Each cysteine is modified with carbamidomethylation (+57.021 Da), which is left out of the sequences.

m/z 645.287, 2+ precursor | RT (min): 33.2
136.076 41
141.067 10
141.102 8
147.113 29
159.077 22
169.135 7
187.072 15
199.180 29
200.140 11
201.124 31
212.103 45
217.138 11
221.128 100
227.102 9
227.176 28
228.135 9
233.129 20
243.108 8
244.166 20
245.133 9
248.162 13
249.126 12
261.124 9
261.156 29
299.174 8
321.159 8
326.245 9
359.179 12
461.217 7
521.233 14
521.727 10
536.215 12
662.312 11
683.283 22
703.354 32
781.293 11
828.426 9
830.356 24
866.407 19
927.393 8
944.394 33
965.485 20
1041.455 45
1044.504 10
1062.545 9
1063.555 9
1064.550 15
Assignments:
ion	m/z
y1 +K	147.113
y2 +N	261.156
y4 +CD	536.215
y5 +F	683.283
y6 +F	830.356
y7 +N	944.394
y8 +P	1041.455
y8++	521.233
b2 +TF	249.126
a2	221.128
Match: TFPNFFCDNK - 99%
Modified residues: only the fixed ones | Chemical formula: C59H80N14O17S | Intensity explained: 36% | Cleavages seen: 7 of 9 | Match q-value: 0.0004

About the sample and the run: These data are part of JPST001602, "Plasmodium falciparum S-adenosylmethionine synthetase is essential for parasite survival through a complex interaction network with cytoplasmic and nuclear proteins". The sample: organism: Plasmodium falciparum; strain: NF54; extract: streptavidin pull-down of biotinylated proteins; method: nanoLC-MS/MS Orbitrap Exploris 480 DDA positive mode. The digest was prepared with trypsin. Ion dissociation was performed by HCD.